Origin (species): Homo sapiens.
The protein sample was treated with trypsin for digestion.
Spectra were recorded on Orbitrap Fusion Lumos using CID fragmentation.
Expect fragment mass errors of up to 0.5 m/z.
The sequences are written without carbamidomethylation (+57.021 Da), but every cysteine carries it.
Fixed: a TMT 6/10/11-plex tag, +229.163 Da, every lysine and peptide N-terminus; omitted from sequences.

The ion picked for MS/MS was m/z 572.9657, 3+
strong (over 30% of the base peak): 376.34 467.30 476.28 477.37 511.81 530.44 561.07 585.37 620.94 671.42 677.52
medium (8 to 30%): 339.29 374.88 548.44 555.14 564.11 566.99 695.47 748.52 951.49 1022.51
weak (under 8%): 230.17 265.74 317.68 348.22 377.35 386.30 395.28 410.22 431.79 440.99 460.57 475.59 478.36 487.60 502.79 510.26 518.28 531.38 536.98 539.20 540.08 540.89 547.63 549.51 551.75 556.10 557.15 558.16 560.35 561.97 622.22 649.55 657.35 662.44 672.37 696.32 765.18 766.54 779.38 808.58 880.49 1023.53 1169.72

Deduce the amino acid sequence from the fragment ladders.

The 3+ precursor at m/z 572.9657 corresponds to a neutral mass of 1715.875 Da.

The y series goes from the C-terminus, and its starting value is water plus a proton (19.018):
y1 376.34: +357.32 = K(+229.16)
y2 477.37: +101.03 = T
y3 548.44: +71.07 = A
y4 695.47: +147.03 = F
y5 766.54: +71.07 = A
From the last y ion up to MH+: 950.34 = an unresolved gap

b ladder (N-terminus first), start = proton (1.007):
b2 518.28: +517.27 = a gap (could be C(+57.02) + Q, after taking off the terminal +229.16, in either order)
b4 779.38: +261.10 = a gap (could be C(+57.02) + T, or F + N, or M(+15.99) + N, in either order)
b5 880.49: +101.11 = T
b6 951.49: +71.00 = A
b7 1022.51: +71.02 = A

These singly charged ions give only part of the sequence: <517.27><261.10>TAAFATK.

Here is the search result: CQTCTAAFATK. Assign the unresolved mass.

The gap of 517.27 is (tmt)-C(cam)Q, calculated 517.252.
The gap of 261.10 is TC(cam), calculated 261.078.
Peptide mass: 1715.874 Da (calculated).

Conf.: 99%
Interpreted peaks: 376.34 [y1+]; 477.37 [y2+]; 548.44 [y3+]; 695.47 [y4+]; 348.22 [y4++]; 766.54 [y5+]; 518.28 [b2+]; 779.38 [b4+]; 880.49 [b5+]; 440.99 [b5++]; 951.49 [b6+]; 476.28 [b6++]; 1022.51 [b7+]; 511.81 [b7++]; 585.37 [b8++]; 620.94 [b9++]; 671.42 [b10++]; 530.44 [y3-H2O+]; 339.29 [y4-H2O++]; 748.52 [y5-H2O+]; 374.88 [y5-H2O++]; 540.89 [y8-H2O++]; 431.79 [b5-H2O++]; 467.30 [b6-H2O++]; 502.79 [b7-H2O++]; 662.44 [b10-H2O++]; 566.99 [p-H2O+++]; 377.35 [y1+ isotope]; 478.36 [y2+ isotope]; 549.51 [y3+ isotope]; 696.32 [y4+ isotope]; 1023.53 [b7+ isotope]